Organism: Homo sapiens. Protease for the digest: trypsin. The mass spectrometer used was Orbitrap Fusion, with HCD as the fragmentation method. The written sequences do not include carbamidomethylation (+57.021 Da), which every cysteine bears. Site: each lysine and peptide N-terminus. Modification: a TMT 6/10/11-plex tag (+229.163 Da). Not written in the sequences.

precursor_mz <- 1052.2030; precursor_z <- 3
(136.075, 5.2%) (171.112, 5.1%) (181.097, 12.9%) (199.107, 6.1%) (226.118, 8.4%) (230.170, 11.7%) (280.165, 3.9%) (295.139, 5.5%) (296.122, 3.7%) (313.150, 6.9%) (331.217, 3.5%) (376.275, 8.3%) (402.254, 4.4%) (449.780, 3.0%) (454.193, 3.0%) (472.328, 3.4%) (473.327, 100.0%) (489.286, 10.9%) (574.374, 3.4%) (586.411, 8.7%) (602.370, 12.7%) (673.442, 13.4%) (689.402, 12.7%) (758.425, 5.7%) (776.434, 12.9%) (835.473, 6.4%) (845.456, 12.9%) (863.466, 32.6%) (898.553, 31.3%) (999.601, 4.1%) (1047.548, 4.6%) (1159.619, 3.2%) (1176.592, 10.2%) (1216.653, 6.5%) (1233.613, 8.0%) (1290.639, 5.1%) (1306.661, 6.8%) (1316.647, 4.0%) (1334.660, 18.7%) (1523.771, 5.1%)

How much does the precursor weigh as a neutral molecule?
Computed: 3153.587 Da. Method: (m/z − 1.00728) × 3.

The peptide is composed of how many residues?
Residue count: 27.

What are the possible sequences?
TASISSSPSEGTPTVGSYGCTPQSLPK, probability 0.99

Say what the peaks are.
136.075: Y immonium | 171.112: internal-TP-CO | 181.097: internal-TP-H2O | 199.107: internal-TP | 226.118: internal-PQ | 230.170: whole tag | 295.139: internal-PQS-H2O | 313.150: internal-PQS | 331.217: b1 | 376.275: y1 | 402.254: b2 | 449.780: y6++ | 473.327: y2 | 489.286: b3 | 574.374: a4 | 586.411: y3 | 602.370: b4 | 673.442: y4 | 689.402: b5 | 758.425: b6-H2O | 776.434: b6 | 835.473: a7 | 845.456: b7-H2O | 863.466: b7 | 898.553: y6 | 999.601: y7 | 1047.548: b9 | 1176.592: b10 | 1216.653: y9 | 1233.613: b11 | 1306.661: a12 | 1316.647: b12-H2O | 1334.660: b12 | 1523.771: y12

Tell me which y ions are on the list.
y1, y2, y3, y4, y6, y7, y9 and y12.

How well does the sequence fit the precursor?
Calc. m/z 1052.2041, error -1.1 ppm.

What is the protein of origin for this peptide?
La-related protein 1 (LARP1, Q6PKG0), residues 845 to 871.

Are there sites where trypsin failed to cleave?
Count: 0.